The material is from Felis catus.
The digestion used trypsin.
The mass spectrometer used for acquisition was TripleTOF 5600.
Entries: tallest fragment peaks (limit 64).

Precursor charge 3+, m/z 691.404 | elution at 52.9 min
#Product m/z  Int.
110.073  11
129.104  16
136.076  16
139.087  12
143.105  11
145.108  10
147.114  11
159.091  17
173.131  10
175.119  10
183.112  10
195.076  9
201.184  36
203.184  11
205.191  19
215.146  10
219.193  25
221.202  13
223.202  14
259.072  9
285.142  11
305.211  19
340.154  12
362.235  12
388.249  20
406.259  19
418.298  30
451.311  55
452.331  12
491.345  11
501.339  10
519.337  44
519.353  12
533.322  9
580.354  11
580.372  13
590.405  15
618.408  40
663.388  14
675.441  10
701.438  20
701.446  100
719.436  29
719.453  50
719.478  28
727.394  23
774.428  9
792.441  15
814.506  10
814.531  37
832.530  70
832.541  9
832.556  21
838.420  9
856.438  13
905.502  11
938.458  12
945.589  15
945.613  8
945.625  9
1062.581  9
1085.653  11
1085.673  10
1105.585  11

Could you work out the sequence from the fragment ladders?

For precursor m/z 691.404 and charge 3+: neutral mass 2071.190 Da.

Take water plus a proton (19.018) as the start and read the y series from the C-terminus:
y1 451.311: +432.293 = K(+304.21)
y2 580.354: +129.043 = E
y3 727.394: +147.040 = M(+15.99)
y4 856.438: +129.044 = E
Delta (MH+ - last y): 1215.76 = unidentified residues

b series, N-terminal residue first, counted from a proton (1.007):
b1 406.259: +405.252 = T with the terminal +304.21
b2 519.337: +113.078 = L/I
b3 618.408: +99.071 = V
b4 719.453: +101.045 = T
b5 832.541: +113.088 = L/I
b6 945.625: +113.084 = L/I

Between the cleavages of b 945.625 and y 856.438, by the precursor mass: 271.14 = a gap that may be D + R (this step gives no order)

So far the sequence reads [iTRAQ8plex]-TLVTLL<gap 271.14>EM[Oxidation]EK[iTRAQ8plex], with masses in place of the unread parts. Each L may be isoleucine.

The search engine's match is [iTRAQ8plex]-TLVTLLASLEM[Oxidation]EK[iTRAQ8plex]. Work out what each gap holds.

ASL weighs 271.153, for the gap of 271.14.
Total: 2071.206 Da calculated, 2071.190 Da from the precursor.

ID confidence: 99%
Labelled peaks: {"451.311": "y1", "580.354": "y2", "727.394": "y3", "856.438": "y4", "406.259": "b1", "519.337": "b2", "618.408": "b3", "719.453": "b4", "832.541": "b5", "945.625": "b6", "838.420": "y4-H2O", "501.339": "b2-H2O", "701.446": "b4-H2O", "814.531": "b5-H2O", "1085.673": "b8-H2O", "491.345": "a2", "590.405": "a3", "305.211": "tag ion"}